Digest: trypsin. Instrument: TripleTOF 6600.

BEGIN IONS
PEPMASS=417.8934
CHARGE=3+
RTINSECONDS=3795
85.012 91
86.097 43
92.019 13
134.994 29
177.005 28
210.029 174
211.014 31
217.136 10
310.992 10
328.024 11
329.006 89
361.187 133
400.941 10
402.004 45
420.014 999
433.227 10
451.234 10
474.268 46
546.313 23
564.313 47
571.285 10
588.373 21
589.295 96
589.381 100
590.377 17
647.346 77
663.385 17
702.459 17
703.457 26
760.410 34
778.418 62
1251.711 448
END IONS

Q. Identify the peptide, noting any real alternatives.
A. ELHALVDLGER (confident, 99%)

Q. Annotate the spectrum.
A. 361.187 -> y3, 474.268 -> y4, 589.295 -> y5, 451.234 -> b4, 564.313 -> b5, 663.385 -> b6, 778.418 -> b7, 571.285 -> y5-H2O, 433.227 -> b4-H2O, 546.313 -> b5-H2O, 760.410 -> b7-H2O, 86.097 -> imm(L/I)

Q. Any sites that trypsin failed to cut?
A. The peptide contains none.

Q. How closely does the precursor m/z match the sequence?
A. The expected m/z is 417.8946, making the error -2.8 ppm.

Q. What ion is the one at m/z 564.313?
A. Ion b5 is the peak at m/z 564.313: the first 5 residues (ELHAL), charge 1+.